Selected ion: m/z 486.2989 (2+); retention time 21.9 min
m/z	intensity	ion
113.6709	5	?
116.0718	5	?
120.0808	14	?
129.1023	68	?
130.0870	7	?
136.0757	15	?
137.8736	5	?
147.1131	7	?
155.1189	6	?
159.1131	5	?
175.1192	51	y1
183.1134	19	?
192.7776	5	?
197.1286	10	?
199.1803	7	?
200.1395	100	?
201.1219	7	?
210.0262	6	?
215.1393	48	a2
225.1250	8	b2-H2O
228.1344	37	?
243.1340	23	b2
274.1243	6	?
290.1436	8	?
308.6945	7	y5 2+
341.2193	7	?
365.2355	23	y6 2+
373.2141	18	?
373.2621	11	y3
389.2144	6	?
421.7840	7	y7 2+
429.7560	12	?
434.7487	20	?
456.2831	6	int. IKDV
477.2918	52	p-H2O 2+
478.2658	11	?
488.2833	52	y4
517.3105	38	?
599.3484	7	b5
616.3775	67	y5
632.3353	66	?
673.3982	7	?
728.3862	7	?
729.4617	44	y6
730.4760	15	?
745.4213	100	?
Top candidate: ELIKDVVR - probable, 90%; else ELIKQNVK - unlikely, 10%
The evidence is split between these peptides.
Modified residues: none
Monoisotopic mass: 970.5811 Da
Precursor mass error: +2.2 ppm
Backbone bonds with an ion: 6 of 7
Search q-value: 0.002
Likely interfering peptide: NLLDKVDR (2+), giving b2 228.1344, b3 341.2193, y3 389.2144, y4 517.3105, y5 632.3353, y6 745.4213

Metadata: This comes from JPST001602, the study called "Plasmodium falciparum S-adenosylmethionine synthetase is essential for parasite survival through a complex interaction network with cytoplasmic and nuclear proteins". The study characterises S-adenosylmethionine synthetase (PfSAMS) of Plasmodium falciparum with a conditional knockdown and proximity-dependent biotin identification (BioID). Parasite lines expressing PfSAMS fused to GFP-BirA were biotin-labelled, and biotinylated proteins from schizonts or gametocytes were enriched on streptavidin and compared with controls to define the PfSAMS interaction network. The peptides come from proteins digested with trypsin. Fragmentation was carried out by HCD.